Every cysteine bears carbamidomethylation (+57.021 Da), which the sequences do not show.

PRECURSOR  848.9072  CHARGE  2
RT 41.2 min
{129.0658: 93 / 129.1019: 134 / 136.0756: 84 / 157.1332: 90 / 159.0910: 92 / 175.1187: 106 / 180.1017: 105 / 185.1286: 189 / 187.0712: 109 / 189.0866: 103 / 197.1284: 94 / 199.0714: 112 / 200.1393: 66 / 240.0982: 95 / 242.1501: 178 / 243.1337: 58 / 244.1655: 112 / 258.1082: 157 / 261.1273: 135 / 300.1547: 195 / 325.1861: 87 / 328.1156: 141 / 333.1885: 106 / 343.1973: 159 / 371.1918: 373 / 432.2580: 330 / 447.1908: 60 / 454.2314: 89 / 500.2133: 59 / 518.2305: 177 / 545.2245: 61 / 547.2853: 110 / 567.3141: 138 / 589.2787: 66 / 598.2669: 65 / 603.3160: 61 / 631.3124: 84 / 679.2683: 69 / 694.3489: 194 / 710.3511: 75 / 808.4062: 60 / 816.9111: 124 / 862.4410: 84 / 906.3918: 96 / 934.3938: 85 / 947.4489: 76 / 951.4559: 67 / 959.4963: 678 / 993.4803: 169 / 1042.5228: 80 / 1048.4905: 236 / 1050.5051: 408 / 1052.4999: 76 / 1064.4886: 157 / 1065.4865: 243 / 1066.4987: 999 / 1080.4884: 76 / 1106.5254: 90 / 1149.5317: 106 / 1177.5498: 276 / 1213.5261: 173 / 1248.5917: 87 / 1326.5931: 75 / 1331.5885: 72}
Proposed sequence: IAGELM[+15.9949]P[+15.9949]CVFDVSAR
Probability correct: 0.70
What each peak is: y1 = 175.1187, y3 = 333.1885, y4 = 432.2580, y5 = 547.2853, y6 = 694.3489, y9 = 1066.4987, y10 = 1213.5261, b2 = 185.1286, b3 = 242.1501, b4 = 371.1918, b6 = 631.3124, y9-H2O = 1048.4905, y10-CH4SO = 1149.5317, y10-H2O^2+ = 598.2669, b6-CH4SO = 567.3141, a2 = 157.1332, a4 = 343.1973, a6 = 603.3160, prec-CH4SO^2+ = 816.9111, int. AGE-H2O = 240.0982, int. AGE = 258.1082, int. GEL = 300.1547, int. GELM[+15.9949] = 447.1908

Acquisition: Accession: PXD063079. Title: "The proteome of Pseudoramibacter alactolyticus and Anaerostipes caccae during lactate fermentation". The study covers Anaerostipes caccae and Pseudoramibacter alactolyticus. The digestion used trypsin. Instrument: Q Exactive (fragmentation by HCD).